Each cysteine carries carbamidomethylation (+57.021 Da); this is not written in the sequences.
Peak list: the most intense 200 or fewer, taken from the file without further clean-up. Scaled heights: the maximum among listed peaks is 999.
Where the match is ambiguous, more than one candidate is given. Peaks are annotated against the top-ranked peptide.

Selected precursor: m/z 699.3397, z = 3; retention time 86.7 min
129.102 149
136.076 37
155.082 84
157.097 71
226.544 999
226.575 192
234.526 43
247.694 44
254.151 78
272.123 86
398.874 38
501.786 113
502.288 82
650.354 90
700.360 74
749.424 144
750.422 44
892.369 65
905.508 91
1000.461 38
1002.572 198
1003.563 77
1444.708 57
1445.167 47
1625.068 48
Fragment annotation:
y6: 650.35
y7: 749.42
y9: 905.51
y10: 1002.57
y10(2+): 501.79
b2: 157.10
b3: 272.12
b8: 892.37
a2: 129.10
int(PGV): 254.15
immonium Y: 136.08
y10(2+) 13C: 502.29
y7 13C: 750.42
Sequence: GVDVDQDYMAPGVVLTSAMK (prob. 90%)
Modifications: none; Formula: C90H146N22O31S2; Calculated mass: 2094.9966 Da; Precursor mass error: +0.3 ppm; Bonds covered: 7 of 19; Neutral mass: 2094.997 Da

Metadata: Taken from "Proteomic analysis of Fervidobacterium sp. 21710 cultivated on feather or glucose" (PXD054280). Conditions of this sample: organism: Fervidobacterium sp; strain: DSM 21710; genome: CP126500. Digest: trypsin. Recorded on Orbitrap Exploris 480.